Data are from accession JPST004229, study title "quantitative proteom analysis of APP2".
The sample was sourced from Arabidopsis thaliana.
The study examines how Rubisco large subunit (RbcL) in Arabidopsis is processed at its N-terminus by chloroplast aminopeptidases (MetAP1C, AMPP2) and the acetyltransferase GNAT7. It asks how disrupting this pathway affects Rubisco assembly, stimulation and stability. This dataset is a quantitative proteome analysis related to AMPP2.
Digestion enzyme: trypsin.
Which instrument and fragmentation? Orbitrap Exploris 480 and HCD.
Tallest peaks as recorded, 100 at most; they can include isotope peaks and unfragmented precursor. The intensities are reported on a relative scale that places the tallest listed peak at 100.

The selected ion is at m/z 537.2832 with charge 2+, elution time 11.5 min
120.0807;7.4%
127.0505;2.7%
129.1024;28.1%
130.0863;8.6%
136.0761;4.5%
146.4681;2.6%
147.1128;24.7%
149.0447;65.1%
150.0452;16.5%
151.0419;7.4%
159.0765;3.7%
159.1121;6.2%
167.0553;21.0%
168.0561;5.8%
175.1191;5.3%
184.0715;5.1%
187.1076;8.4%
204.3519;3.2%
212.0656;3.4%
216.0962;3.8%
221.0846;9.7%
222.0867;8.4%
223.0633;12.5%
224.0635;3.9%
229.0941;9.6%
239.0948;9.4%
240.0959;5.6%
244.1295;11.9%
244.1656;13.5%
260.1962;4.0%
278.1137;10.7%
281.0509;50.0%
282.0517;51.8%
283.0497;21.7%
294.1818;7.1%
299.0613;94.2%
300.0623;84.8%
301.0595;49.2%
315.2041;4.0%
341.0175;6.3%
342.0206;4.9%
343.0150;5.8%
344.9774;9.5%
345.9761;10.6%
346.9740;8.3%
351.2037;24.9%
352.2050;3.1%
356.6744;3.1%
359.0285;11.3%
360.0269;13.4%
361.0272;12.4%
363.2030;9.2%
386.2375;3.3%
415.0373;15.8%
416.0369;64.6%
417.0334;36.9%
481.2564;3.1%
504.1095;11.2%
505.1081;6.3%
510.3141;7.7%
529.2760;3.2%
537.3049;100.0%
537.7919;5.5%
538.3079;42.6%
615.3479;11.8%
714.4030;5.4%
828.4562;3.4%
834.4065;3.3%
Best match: GSTNVTQAAPK
Confidence: good
Modified residues: none
Monoisotopic mass: 1072.5513 Da
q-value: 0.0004
Precursor neutral mass: 1072.552 Da
Stretches of unproven order: G1-T3, T6-Q7
Fragment matches:
y1	147.1128
y2	244.1656
y3	315.2041
y4	386.2375
y6	615.3479
y7	714.4030
y8	828.4562
y1-18	129.1024
y1-17	130.0863
b2-18	127.0505